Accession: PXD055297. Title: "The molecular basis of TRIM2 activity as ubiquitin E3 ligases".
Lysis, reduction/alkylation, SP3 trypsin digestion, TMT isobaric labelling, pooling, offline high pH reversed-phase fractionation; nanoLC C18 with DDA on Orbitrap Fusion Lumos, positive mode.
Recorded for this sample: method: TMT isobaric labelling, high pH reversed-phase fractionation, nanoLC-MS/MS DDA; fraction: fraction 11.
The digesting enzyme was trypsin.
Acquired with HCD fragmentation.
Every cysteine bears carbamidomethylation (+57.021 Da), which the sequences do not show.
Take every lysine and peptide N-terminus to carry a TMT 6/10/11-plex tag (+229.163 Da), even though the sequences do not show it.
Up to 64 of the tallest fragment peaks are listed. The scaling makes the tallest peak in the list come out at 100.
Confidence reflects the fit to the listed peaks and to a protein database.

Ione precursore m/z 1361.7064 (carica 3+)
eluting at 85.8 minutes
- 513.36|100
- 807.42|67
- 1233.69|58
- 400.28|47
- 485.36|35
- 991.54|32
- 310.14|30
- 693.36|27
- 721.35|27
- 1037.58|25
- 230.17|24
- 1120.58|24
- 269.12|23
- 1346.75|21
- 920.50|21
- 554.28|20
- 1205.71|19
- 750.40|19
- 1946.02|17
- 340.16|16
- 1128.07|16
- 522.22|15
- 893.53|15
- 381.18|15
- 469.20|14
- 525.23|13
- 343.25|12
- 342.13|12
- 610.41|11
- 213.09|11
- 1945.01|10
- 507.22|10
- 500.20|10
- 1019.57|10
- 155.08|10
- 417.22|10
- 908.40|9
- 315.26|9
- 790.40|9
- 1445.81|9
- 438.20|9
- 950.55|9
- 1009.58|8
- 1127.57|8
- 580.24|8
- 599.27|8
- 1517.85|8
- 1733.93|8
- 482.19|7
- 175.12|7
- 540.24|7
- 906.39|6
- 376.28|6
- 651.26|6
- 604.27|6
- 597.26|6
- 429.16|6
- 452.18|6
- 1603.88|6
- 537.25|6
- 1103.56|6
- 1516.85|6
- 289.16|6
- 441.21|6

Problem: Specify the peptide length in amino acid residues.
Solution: 39 amino acid residues.

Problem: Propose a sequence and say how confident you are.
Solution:
1. LGLPPGEGSPVPGNAEAGPPDPDESAVLLEAIGPVHQNR [99%]

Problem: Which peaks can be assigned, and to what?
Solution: {"175.12": "y(1)+", "289.16": "y(2)+", "417.22": "y(3)+", "554.28": "y(4)+", "750.40": "y(6)+", "807.42": "y(7)+", "920.50": "y(8)+", "991.54": "y(9)+", "1120.58": "y(10)+", "1346.75": "y(12)+", "1445.81": "y(13)+", "1516.85": "y(14)+", "1603.88": "y(15)+", "1945.01": "y(18)+", "1127.57": "y(21)++", "343.25": "b(1)+", "400.28": "b(2)+", "513.36": "b(3)+", "610.41": "b(4)+", "893.53": "b(7)+", "950.55": "b(8)+", "1037.58": "b(9)+", "537.25": "y(4)-NH3+", "790.40": "y(7)-NH3+", "1103.56": "y(10)-NH3+", "1019.57": "b(9)-H2O+", "315.26": "a(1)+", "485.36": "a(3)+", "1009.58": "a(9)+", "155.08": "int PG", "213.09": "int PD", "269.12": "int PGN", "310.14": "int PPD", "340.16": "int PGNA", "342.13": "int PDE", "381.18": "int PPGE", "429.16": "int PDES", "438.20": "int PPGEG", "469.20": "int PGNAE", "500.20": "int PDESA", "522.22": "int PPDPD", "525.23": "int PPGEGS", "540.24": "int PGNAEA", "599.27": "int PDESAV", "651.26": "int PPDPDE", "230.17": "whole tag", "1128.07": "y(21)++ M+1", "1517.85": "y(14)+ M+1", "1946.02": "y(18)+ M+1"}